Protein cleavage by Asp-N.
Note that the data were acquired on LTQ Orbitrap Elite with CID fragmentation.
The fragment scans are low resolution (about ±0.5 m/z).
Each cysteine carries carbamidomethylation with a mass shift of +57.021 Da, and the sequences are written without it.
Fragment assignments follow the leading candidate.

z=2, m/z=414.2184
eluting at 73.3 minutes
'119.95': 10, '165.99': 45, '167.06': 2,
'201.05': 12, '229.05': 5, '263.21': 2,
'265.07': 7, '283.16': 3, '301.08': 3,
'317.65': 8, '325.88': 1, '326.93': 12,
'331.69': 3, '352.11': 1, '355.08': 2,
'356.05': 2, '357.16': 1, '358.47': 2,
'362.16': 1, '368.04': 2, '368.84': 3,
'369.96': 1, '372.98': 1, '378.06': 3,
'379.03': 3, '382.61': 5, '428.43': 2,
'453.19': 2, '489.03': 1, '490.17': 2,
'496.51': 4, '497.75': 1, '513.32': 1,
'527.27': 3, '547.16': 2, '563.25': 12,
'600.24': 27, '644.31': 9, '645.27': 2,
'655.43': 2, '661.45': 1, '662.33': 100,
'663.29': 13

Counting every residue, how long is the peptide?
A total of 7 residues.

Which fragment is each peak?
119.95,imm(F)
165.99,y1
201.05,b4^2
265.07,y2
283.16,b3-18
301.08,b3
527.27,y4
563.25,b5
644.31,b6-18
662.33,b6
663.29,b6 M+1

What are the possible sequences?
DGKVYVF
Certainty: near certain, 99%

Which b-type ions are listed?
b3, b4, b5 and b6.